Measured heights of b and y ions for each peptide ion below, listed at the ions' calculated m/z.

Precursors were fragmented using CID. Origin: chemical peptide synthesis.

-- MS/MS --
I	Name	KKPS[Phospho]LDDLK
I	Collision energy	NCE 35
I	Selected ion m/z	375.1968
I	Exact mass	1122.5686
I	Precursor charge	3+
| M/Z | rel_int | assignment |
| ---: | ---: | ---: |
| 129.102 | 140 | b2^2+ |
| 147.113 | 70 | y1 |
| 257.197 | 20 | b2 |
| 260.197 | 999 | y2 |
| 261.128 | 130 | b4^2+ |
| 302.171 | 10 | y5^2+ |
| 317.670 | 50 | b5^2+ |
| 354.250 | 30 | b3 |
| 375.224 | 100 | y3 |
| 432.697 | 699 | b7^2+ |
| 434.197 | 50 | y7^2+ |
| 489.239 | 30 | b8^2+ |
| 490.251 | 30 | y4 |
| 498.244 | 30 | y8^2+ |
| 603.335 | 20 | y5 |

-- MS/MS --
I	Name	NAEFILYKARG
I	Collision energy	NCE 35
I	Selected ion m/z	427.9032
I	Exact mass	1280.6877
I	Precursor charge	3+
| M/Z | rel_int | assignment |
| ---: | ---: | ---: |
| 186.087 | 100 | b2 |
| 297.672 | 60 | y5^2+ |
| 303.178 | 10 | y3 |
| 315.130 | 40 | b3 |
| 354.214 | 80 | y6^2+ |
| 410.756 | 170 | y7^2+ |
| 462.198 | 30 | b4 |
| 484.290 | 330 | y8^2+ |
| 548.811 | 999 | y9^2+ |
| 584.330 | 150 | y10^2+ |
| 603.835 | 20 | b10^2+ |

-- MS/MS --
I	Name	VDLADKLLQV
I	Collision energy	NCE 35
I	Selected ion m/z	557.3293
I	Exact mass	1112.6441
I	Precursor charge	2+
| M/Z | rel_int | assignment |
| ---: | ---: | ---: |
| 215.103 | 110 | b2 |
| 246.145 | 120 | y2 |
| 300.708 | 10 | y5^2+ |
| 328.187 | 120 | b3 |
| 359.229 | 50 | y3 |
| 399.224 | 110 | b4 |
| 434.761 | 40 | b8^2+ |
| 450.282 | 140 | y8^2+ |
| 472.313 | 130 | y4 |
| 498.790 | 999 | b9^2+ |
| 507.795 | 60 | y9^2+ |
| 514.251 | 120 | b5 |
| 600.408 | 40 | y5 |
| 642.346 | 50 | b6 |
| 715.435 | 200 | y6 |
| 755.430 | 110 | b7 |
| 786.472 | 170 | y7 |
| 868.514 | 440 | b8 |
| 899.556 | 160 | y8 |
| 996.572 | 100 | b9 |
| 1014.583 | 20 | y9 |

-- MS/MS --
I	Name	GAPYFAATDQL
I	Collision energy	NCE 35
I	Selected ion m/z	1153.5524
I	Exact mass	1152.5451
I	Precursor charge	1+
| M/Z | rel_int | assignment |
| ---: | ---: | ---: |
| 389.182 | 40 | b4 |
| 476.235 | 10 | y4 |
| 536.250 | 160 | b5 |
| 547.272 | 20 | y5 |
| 607.287 | 330 | b6 |
| 618.309 | 80 | y6 |
| 678.325 | 320 | b7 |
| 765.378 | 110 | y7 |
| 779.372 | 180 | b8 |
| 894.399 | 999 | b9 |
| 928.441 | 80 | y8 |
| 1022.458 | 480 | b10 |
| 1025.494 | 30 | y9 |
| 1096.531 | 20 | y10 |

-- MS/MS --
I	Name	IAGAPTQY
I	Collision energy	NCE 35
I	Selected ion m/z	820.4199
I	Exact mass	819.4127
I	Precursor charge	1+
| M/Z | rel_int | assignment |
| ---: | ---: | ---: |
| 310.140 | 60 | y2 |
| 411.187 | 20 | y3 |
| 508.240 | 999 | y4 |
| 511.287 | 40 | b6 |
| 579.277 | 70 | y5 |
| 636.299 | 140 | y6 |
| 639.346 | 290 | b7 |
| 707.336 | 30 | y7 |

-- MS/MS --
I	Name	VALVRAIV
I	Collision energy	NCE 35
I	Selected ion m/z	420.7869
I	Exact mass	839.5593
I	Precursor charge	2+
| M/Z | rel_int | assignment |
| ---: | ---: | ---: |
| 171.113 | 359 | b2 |
| 231.170 | 22 | y2 |
| 284.197 | 146 | b3 |
| 302.207 | 22 | y3 |
| 305.705 | 45 | b6^2+ |
| 335.734 | 337 | y6^2+ |
| 362.247 | 808 | b7^2+ |
| 371.253 | 34 | y7^2+ |
| 383.265 | 101 | b4 |
| 458.309 | 191 | y4 |
| 539.366 | 56 | b5 |
| 557.377 | 337 | y5 |
| 610.404 | 146 | b6 |
| 670.461 | 999 | y6 |
| 723.488 | 539 | b7 |
| 741.498 | 112 | y7 |

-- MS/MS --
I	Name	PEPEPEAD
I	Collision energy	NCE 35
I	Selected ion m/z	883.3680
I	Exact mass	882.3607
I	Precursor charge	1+
| M/Z | rel_int | assignment |
| ---: | ---: | ---: |
| 324.155 | 10 | b3 |
| 431.177 | 440 | y4 |
| 453.198 | 170 | b4 |
| 657.273 | 999 | y6 |
| 679.293 | 60 | b6 |
| 750.330 | 310 | b7 |
| 786.315 | 30 | y7 |

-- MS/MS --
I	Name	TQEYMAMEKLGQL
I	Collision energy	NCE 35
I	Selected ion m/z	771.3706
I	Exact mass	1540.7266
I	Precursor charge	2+
| M/Z | rel_int | assignment |
| ---: | ---: | ---: |
| 260.160 | 30 | y2 |
| 317.182 | 20 | y3 |
| 359.156 | 40 | b3 |
| 430.266 | 70 | y4 |
| 445.244 | 20 | y8^2+ |
| 510.764 | 30 | y9^2+ |
| 522.219 | 60 | b4 |
| 556.741 | 90 | b9^2+ |
| 558.361 | 220 | y5 |
| 592.296 | 90 | y10^2+ |
| 613.283 | 60 | b10^2+ |
| 641.794 | 200 | b11^2+ |
| 653.260 | 110 | b5 |
| 656.817 | 150 | y11^2+ |
| 687.404 | 290 | y6 |
| 705.823 | 999 | b12^2+ |
| 720.847 | 70 | y12^2+ |
| 724.297 | 140 | b6 |
| 818.444 | 260 | y7 |
| 855.338 | 140 | b7 |
| 889.481 | 310 | y8 |
| 984.380 | 160 | b8 |
| 1020.522 | 160 | y9 |
| 1112.475 | 150 | b9 |
| 1183.585 | 150 | y10 |
| 1225.559 | 230 | b10 |
| 1282.581 | 180 | b11 |
| 1312.628 | 130 | y11 |

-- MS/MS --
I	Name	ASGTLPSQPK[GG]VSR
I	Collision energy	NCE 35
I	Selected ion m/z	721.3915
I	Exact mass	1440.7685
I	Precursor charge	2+
| M/Z | rel_int | assignment |
| ---: | ---: | ---: |
| 262.151 | 30 | y2 |
| 317.146 | 20 | b4 |
| 361.219 | 10 | y3 |
| 430.230 | 110 | b5 |
| 458.254 | 10 | y7^2+ |
| 506.780 | 210 | y8^2+ |
| 563.322 | 120 | y9^2+ |
| 590.820 | 30 | b11^2+ |
| 603.357 | 10 | y4 |
| 614.314 | 30 | b7 |
| 642.357 | 70 | y11^2+ |
| 685.873 | 90 | y12^2+ |
| 700.410 | 300 | y5 |
| 742.373 | 40 | b8 |
| 828.469 | 40 | y6 |
| 915.501 | 40 | y7 |
| 1012.553 | 999 | y8 |
| 1081.564 | 10 | b10 |
| 1125.637 | 40 | y9 |
| 1180.632 | 40 | b11 |
| 1267.664 | 10 | b12 |